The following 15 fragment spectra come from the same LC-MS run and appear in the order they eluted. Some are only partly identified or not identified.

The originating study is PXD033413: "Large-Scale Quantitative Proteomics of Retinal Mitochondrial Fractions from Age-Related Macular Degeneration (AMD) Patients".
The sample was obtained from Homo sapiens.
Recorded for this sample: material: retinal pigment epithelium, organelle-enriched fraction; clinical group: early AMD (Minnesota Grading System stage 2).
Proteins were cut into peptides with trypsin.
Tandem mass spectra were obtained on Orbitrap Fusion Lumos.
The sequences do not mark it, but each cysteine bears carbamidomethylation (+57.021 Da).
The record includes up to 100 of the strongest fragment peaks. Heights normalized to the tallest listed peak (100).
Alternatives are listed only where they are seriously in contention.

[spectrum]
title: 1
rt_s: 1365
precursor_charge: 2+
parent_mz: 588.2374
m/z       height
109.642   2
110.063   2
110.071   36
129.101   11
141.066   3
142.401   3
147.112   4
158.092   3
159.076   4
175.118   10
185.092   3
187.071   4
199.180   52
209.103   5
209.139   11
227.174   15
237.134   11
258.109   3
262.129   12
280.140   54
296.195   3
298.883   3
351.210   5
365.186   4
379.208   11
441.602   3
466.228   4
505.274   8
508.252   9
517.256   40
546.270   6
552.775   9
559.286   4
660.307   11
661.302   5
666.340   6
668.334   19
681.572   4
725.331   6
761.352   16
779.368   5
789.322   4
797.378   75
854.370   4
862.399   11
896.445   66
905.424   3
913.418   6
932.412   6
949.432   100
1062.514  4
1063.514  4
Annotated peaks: 147.112: y1+ +K; 365.186: y3+ +AM(ox); 466.228: y4+ +T; 789.322: y6+ +CY; 187.071: b2+ +AD; 258.109: b3+ +A; 129.101: y1-H2O+; 725.331: y6-CH4SO+; 854.370: y7-CH4SO+; 159.076: a2+
Sequence: ADAECYTAM(ox)K
ID confidence: 90%
Other candidates: none
Intensity explained: 7%
Protein: Erlin-2 (ERLIN2, O94905)
Observed mass: 1174.460 Da

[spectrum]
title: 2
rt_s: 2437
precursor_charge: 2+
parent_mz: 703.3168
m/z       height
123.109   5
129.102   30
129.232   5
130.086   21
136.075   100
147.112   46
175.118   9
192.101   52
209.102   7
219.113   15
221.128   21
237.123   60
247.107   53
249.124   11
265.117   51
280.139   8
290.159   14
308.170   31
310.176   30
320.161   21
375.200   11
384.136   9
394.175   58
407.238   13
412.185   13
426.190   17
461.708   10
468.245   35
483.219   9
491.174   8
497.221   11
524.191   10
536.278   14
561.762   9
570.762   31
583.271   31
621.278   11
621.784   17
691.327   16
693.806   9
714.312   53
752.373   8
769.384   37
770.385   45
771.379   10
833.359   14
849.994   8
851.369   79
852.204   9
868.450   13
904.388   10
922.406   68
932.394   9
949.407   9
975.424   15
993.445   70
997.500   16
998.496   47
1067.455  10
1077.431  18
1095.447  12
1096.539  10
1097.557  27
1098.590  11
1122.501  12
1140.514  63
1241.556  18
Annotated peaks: -
Sequence: unassigned
Observed mass: 1404.619 Da
Seems to contain ions of: YTFAAHMDGTYK, charge 2, m/z 702.81; its peaks: 147.112: y1+; 265.117: b2+; 310.176: y2+; 412.185: b3+; 468.245: y4+; 583.271: y5+; 714.312: y6+; 851.369: y7+; 922.406: y8+; 993.445: y9+; 1140.514: y10+; 1241.556: y11+

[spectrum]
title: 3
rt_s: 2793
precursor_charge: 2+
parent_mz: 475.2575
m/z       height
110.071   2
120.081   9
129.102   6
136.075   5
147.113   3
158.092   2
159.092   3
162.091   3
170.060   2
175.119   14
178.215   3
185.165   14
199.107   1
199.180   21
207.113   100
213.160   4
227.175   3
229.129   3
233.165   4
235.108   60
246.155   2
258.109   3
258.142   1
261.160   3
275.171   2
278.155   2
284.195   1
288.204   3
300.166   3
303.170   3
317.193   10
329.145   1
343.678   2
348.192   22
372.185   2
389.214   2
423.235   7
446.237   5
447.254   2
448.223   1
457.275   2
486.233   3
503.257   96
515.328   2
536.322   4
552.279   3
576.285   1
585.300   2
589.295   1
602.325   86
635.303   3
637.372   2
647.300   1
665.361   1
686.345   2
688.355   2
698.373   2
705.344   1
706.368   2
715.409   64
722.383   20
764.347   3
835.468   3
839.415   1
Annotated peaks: 175.119: y1+ +R; 246.155: y2+ +A; 317.193: y3+ +A; 446.237: y4+ +E; 503.257: y5+ +G; 602.325: y6+ +V; 715.409: y7+ +L; 235.108: b2+ +SF; 348.192: b3+ +L; 158.092: y1-NH3+; 229.129: y2-NH3+; 300.166: y3-NH3+; 486.233: y5-NH3+; 585.300: y6-NH3+; 686.345: b7-H2O+; 207.113: a2+; 185.165: int LV-CO; 213.160: int LV; 233.165: int FL-CO; 258.109: int GEA; 261.160: int FL; 329.145: int GEAA; 120.081: imm F
Sequence: SFLVGEAAR
ID confidence: 99%
Other candidates: none
Intensity explained: 79%
Protein: Peroxisomal acyl-coenzyme A oxidase 1 (ACOX1, Q15067)
Observed mass: 948.500 Da

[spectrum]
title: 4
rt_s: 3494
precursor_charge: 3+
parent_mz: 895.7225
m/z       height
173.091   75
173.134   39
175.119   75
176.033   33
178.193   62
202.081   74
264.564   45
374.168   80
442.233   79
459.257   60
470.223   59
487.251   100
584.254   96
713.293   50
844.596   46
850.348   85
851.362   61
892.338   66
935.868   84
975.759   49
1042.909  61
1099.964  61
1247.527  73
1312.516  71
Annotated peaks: -
Sequence: unknown
Observed mass: 2684.146 Da

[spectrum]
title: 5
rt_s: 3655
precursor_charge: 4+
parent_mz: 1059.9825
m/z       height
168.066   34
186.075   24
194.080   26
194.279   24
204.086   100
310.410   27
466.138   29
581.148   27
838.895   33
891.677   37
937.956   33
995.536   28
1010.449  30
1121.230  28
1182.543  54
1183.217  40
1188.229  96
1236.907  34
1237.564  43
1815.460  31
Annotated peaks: -
Sequence: no reliable match
Observed mass: 4235.901 Da

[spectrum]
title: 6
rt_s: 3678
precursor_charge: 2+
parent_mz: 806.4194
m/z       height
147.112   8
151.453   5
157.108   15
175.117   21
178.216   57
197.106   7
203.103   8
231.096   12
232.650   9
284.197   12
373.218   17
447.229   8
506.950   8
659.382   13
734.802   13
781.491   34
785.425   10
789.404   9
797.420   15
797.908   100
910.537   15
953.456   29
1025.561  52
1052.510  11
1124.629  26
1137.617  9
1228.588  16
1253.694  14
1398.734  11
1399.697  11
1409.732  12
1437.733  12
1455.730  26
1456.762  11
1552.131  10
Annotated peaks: 175.117: y1+ +R; 447.229: y4+ +SNA; 659.382: y6+ +VI; 1398.734: y14+; 1455.730: y15+ +G; 953.456: b10+; 1052.510: b11+ +V; 1437.733: b15+; 157.108: y1-H2O+; 197.106: b2-NH3+; 1409.732: a15+; 797.420: precursor-H2O++; 797.908: precursor-NH3++
Sequence: RGPGGAWAAEVISNAR
ID confidence: 90%
Other candidates: none
Intensity explained: 43%
Protein: Serum amyloid A-2 protein (SAA2, P0DJI9)
Observed mass: 1610.824 Da

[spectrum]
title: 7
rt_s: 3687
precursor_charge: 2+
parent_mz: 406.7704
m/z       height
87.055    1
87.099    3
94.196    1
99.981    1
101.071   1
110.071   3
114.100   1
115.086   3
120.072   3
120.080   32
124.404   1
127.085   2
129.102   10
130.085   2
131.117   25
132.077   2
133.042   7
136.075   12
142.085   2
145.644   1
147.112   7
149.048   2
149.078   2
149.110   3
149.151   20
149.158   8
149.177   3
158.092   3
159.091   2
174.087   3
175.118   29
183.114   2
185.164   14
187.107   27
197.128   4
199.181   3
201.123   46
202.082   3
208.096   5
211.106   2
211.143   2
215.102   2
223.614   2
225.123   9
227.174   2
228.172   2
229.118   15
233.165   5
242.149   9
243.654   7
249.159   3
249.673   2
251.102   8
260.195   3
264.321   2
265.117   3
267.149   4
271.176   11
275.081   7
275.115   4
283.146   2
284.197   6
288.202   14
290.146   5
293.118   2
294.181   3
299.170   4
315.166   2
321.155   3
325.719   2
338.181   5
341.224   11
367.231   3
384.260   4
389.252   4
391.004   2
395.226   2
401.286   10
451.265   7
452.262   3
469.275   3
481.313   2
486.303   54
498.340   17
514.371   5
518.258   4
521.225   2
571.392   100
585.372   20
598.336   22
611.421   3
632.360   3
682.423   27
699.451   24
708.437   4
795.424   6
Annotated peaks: 175.118: y1+ +R; 288.202: y2+ +L; 401.286: y3+ +I; 514.371: y4+ +L; 571.392: y5+ +G; 699.451: y6+ +Q; 242.149: b2+ +LQ; 299.170: b3+ +G; 158.092: y1-NH3+; 384.260: y3-NH3+; 682.423: y6-NH3+; 225.123: b2-NH3+; 395.226: b4-NH3+; 271.176: a3+; 284.197: int GLI; 101.071: imm Q
Sequence: LQGLILR
ID confidence: 99%
Other candidates: none
Intensity explained: 33%
Protein: H(+)/Cl(-) exchange transporter 7 (CLCN7, P51798)
Observed mass: 811.526 Da

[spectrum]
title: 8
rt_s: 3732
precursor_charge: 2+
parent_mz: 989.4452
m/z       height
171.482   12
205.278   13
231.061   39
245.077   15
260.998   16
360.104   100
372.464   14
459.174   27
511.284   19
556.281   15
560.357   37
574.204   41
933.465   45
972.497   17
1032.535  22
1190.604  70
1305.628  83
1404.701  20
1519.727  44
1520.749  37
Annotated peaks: -
Sequence: unassigned
Observed mass: 1976.876 Da

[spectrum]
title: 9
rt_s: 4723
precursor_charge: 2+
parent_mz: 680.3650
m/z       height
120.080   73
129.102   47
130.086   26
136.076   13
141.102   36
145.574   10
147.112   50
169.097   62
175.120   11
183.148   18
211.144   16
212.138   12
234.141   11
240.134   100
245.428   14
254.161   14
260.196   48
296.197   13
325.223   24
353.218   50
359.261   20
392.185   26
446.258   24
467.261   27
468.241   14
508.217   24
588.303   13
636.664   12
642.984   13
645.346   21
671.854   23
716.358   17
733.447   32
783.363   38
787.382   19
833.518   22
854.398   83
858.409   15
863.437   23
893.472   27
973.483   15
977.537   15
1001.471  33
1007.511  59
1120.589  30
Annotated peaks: 147.112: y1+ +K; 1007.511: y9+; 1120.589: y10+ +I; 240.134: b2+ +(pyro)-QK; 353.218: b3+ +I; 468.241: b4+ +D; 129.102: y1-H2O+; 130.086: y1-NH3+; 392.185: y3-NH3+; 467.261: b9-H2O++; 212.138: a2+; 325.223: a3+; 671.854: precursor-NH3++; 120.080: imm F
Sequence: (pyro)-QKIDNIGKAFDK
ID confidence: 50%
Other candidates: none
Observed mass: 1358.715 Da

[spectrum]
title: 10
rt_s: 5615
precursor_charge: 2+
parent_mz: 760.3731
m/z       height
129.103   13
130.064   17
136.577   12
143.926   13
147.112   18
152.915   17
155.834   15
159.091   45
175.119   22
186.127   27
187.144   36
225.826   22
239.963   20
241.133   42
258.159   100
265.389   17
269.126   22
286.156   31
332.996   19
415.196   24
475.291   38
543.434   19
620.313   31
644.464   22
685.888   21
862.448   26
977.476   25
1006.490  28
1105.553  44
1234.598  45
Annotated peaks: 147.112: y1+ +K; 475.291: y4+ +SLQ; 1006.490: y8+; 1105.553: y9+ +V; 1234.598: y10+ +E; 286.156: b2+ +WV; 415.196: b3+ +E; 129.103: y1-H2O+; 258.159: a2+; 159.091: imm W
Sequence: WVEVDTWESLQK
ID confidence: 90%
Other candidates: none
Intensity explained: 46%
Protein: Nicotinamide/nicotinic acid mononucleotide adenylyltransferase 1 (NMNAT1, Q9HAN9)
Observed mass: 1518.732 Da

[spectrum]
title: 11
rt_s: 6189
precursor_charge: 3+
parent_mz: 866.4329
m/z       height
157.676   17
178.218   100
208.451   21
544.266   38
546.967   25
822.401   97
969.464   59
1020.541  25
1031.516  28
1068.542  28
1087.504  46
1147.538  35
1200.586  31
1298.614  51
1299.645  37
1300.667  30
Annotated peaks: 822.401: y7+; 969.464: y8+ +F; 1068.542: y9+ +V; 1298.614: y11+ +TE; 1087.504: b11+; 544.266: b11++; 1200.586: b12+ +L
Sequence: KLTAGEACAQGLVTEVFPDSTFQK
ID confidence: 90%
Other candidates: none
Intensity explained: 52%
Protein: Enoyl-CoA delta isomerase 2 (ECI2, O75521)
Observed mass: 2596.277 Da

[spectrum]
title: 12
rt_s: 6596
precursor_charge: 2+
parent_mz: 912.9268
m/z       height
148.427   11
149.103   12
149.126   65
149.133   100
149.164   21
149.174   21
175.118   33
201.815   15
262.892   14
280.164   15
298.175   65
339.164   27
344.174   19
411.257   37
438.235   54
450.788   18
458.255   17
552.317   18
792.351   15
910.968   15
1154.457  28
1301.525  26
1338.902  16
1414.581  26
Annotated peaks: -
Sequence: unassigned
Observed mass: 1823.839 Da

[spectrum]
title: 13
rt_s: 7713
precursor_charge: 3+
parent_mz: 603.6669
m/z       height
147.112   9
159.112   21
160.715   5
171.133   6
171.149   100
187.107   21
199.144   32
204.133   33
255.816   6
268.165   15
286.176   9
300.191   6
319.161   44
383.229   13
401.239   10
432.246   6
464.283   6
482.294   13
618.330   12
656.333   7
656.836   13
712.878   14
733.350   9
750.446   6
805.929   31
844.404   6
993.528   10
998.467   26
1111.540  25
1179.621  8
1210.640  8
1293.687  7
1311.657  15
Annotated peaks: -
Sequence: no confident match
Observed mass: 1807.979 Da

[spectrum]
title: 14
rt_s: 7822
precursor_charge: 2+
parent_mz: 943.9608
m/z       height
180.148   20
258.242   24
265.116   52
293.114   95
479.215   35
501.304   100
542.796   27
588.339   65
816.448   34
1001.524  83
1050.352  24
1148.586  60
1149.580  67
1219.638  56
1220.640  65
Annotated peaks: 501.304: y5+; 588.339: y6+ +S; 816.448: y8+ +LD; 1001.524: y10+ +GQ; 1148.586: y11+ +F; 1219.638: y12+ +A; 293.114: b2+ +YE; 265.116: a2+; 1149.580: y11+ iso1; 1220.640: y12+ iso1
Sequence: YEFDLAFGQLDSPGSLK
ID confidence: 90%
Other candidates: none
Intensity explained: 84%
Protein: Inositol 1,4,5-trisphosphate receptor-interacting protein (ITPRIP, Q8IWB1)
Observed mass: 1885.907 Da

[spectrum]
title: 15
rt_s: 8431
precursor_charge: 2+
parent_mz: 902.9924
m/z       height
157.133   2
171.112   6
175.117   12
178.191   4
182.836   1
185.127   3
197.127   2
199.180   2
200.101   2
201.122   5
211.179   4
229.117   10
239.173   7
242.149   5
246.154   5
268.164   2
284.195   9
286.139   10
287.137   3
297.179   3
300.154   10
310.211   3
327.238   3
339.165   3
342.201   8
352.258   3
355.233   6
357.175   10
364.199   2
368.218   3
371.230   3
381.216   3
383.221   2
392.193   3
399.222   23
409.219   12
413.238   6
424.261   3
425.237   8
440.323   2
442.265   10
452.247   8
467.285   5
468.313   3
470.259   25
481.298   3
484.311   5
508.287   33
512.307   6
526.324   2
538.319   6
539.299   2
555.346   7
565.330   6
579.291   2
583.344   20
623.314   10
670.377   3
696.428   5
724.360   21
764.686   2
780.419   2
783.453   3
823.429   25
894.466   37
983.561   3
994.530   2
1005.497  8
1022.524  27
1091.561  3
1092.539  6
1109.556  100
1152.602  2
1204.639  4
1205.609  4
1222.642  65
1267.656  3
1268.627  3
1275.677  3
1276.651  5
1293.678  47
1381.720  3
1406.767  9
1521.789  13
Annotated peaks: 175.117: y1+ +R; 246.154: y2+ +A; 409.219: y3+ +Y; 508.287: y4+ +V; 623.314: y5+ +D; 724.360: y6+ +T; 823.429: y7+ +V; 894.466: y8+ +A; 1022.524: y9+ +Q; 1109.556: y10+ +S; 1222.642: y11+ +L; 1293.678: y12+ +A; 1406.767: y13+ +L; 1521.789: y14+ +D; 171.112: b2+ +GL; 284.195: b3+ +I; 399.222: b4+ +D; 512.307: b5+ +L; 583.344: b6+ +A; 696.428: b7+ +L; 783.453: b8+ +S; 392.193: y3-NH3+; 1005.497: y9-NH3+; 1092.539: y10-NH3+; 1204.639: y11-H2O+; 1205.609: y11-NH3+; 1275.677: y12-H2O+; 1276.651: y12-NH3+; 381.216: b4-H2O+; 565.330: b6-H2O+; 371.230: a4+; 484.311: a5+; 555.346: a6+; 157.133: int LA-CO; 185.127: int LA; 200.101: int QA; 201.122: int LS; 229.117: int ID; 287.137: int SQA; 300.154: int DLA; 342.201: int LID; 413.238: int IDLA
Sequence: GLIDLALSQAVTDVYAR
ID confidence: 99%
Other candidates: none
Intensity explained: 77%
Protein: Retinal-specific phospholipid-transporting ATPase ABCA4 (ABCA4, P78363)
Observed mass: 1803.970 Da